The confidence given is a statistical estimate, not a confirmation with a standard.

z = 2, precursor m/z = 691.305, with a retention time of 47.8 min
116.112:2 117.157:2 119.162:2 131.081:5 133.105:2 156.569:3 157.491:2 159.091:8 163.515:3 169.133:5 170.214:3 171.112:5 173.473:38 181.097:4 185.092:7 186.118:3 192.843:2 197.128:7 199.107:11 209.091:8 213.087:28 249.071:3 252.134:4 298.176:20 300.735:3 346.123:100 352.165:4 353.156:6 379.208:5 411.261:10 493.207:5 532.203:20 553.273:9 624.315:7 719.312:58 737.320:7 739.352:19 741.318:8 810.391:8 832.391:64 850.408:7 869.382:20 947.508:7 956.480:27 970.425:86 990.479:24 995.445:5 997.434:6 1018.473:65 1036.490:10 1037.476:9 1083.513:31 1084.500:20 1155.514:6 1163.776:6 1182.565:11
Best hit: EPASSGAHIWPDD
How sure: 0.99
Formula: C60H84N16O22; Calculated mass: 1380.5946 Da; Share of listed intensity explained: 49%; Bond coverage: 6 of 12; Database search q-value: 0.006; Source protein: Inactive rhomboid protein 2 (RHBDF2, Q6PJF5); Protein's organism: Homo sapiens; Neutral mass: 1380.595 Da; Order not shown by the fragments: E1-P2, A3-S4, S5-H8
What each peak is: 346.123 is y3 | 1018.473 is b10-H2O | 832.391 is b9-H2O | 719.312 is b8-H2O | 213.087 is int PD | 532.203 is y4 | 199.107 is a2 | 1036.490 is b10 | 159.091 is Imm-W | 209.091 is b2-H2O | 737.320 is b8 | 850.408 is b9 | 185.092 is int PD-CO | 353.156 is int SGAH | 1155.514 is y11 | 997.434 is y9 | 379.208 is int GAHI | 249.071 is y2

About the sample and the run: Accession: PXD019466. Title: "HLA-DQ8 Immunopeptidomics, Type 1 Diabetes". The sample comes from Homo sapiens. Which protease was used? None; the peptides were measured undigested. Acquisition was done on Orbitrap Fusion.